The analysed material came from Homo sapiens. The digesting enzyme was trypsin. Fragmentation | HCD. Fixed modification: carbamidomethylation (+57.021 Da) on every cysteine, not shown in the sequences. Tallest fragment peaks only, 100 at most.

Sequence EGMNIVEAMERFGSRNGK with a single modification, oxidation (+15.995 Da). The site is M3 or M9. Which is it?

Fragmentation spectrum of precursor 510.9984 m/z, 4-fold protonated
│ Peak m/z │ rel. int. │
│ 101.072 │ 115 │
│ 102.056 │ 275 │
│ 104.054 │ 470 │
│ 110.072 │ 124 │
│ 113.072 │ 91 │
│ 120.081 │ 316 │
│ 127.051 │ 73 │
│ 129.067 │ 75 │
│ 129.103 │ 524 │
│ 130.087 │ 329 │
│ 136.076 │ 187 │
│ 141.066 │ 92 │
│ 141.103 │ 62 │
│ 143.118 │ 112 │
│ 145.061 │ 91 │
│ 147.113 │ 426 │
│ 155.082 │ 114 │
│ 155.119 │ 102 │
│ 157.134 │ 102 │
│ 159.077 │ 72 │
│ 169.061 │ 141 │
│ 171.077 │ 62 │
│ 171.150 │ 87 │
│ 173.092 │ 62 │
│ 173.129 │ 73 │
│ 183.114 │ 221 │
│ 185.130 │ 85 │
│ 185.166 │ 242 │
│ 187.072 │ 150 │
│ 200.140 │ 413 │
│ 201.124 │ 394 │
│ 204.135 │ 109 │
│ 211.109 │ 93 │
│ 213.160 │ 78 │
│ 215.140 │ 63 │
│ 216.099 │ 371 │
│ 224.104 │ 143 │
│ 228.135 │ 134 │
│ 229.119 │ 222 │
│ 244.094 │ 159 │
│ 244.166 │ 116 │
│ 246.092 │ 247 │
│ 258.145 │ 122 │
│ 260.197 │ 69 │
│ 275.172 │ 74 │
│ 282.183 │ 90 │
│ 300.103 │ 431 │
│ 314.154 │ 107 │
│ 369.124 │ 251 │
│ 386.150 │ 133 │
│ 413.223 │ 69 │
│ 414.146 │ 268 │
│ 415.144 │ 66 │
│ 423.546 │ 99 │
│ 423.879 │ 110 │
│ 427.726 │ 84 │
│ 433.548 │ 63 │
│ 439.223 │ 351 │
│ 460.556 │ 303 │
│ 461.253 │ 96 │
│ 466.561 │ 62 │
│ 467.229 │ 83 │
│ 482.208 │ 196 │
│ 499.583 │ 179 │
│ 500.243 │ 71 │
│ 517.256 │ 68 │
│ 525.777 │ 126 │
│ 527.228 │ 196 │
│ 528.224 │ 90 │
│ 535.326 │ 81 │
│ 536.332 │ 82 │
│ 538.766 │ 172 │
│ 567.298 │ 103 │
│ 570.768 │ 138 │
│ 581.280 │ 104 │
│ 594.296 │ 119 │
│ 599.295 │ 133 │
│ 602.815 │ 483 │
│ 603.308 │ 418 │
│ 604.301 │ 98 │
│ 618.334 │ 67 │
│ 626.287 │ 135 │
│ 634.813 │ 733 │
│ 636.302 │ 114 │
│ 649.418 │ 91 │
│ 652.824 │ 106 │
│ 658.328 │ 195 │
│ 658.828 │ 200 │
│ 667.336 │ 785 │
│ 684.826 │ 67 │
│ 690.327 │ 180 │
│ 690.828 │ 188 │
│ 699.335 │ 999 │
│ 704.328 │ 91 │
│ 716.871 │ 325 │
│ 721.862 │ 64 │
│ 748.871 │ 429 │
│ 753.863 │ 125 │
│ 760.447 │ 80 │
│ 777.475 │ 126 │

y11++ at 634.813, y12++ at 699.335 and y13++ at 748.871 will fit M9 but will not fit M3. The peptide is EGMNIVEAM[+15.9949]ERFGSRNGK, with the modification on M9.

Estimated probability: 99%
Labelled peaks: 102.06 is a1 | 104.05 is imm(M) | 120.08 is imm(F) | 129.10 is y1-H2O | 130.09 is y1-NH3 | 147.11 is y1 | 159.08 is a2 | 169.06 is b2-H2O | 187.07 is b2 | 204.14 is y2 | 300.10 is b3-H2O | 414.15 is b4-H2O | 423.55 is y11+++ | 423.88 is y11+++ M+1 | 461.25 is y8++ | 466.56 is y12+++ | 499.58 is y13+++ | 525.78 is y9++ | 527.23 is b5-H2O | 567.30 is y10-CH4SO++ | 599.30 is y10++ | 602.82 is y11-CH4SO++ | 618.33 is y6 | 634.81 is y11++ | 667.34 is y12-CH4SO++ | 690.33 is y12-H2O++ | 690.83 is y12-NH3++ | 699.34 is y12++ | 716.87 is y13-CH4SO++ | 748.87 is y13++